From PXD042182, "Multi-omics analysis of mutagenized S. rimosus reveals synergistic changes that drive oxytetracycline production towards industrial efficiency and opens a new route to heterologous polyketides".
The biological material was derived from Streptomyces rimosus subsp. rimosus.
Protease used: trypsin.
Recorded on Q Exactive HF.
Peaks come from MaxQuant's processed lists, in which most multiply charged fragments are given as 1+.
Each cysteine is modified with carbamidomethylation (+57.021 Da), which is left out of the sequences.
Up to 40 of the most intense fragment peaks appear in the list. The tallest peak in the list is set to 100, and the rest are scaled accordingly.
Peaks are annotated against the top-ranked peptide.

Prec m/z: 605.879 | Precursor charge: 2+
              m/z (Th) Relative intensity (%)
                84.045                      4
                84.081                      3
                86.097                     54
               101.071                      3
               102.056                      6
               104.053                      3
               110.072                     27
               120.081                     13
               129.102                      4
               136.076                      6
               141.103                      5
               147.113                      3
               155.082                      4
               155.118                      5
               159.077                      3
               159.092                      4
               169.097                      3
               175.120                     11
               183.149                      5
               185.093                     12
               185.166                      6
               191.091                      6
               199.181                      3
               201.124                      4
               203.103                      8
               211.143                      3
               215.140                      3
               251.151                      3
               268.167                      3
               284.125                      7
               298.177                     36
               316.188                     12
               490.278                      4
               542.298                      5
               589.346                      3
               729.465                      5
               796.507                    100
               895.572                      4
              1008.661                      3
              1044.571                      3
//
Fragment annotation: y1 at 175.120; y8 at 796.507; y9 at 895.572; y10 at 1008.661; b2 at 203.103; b3 at 316.188; b2-H2O at 185.093; b3-H2O at 298.177; internal-PG at 155.082; internal-TL at 215.140; internal-PGL at 268.167; Imm-L/I at 86.097
Sequences that fit:
1. TTLVPGLLGALR	90%
PTMs: none
Molecular formula: C55H99N15O15
Theoretical neutral mass: 1209.7445 Da
Backbone bonds with an ion: 4 of 11
From protein: Phenylalanine--tRNA ligase beta subunit (pheT, A0ABY3ZAC5)
Protein positions: 567-578
Species: Streptomyces rimosus
Neutral mass: 1209.743 Da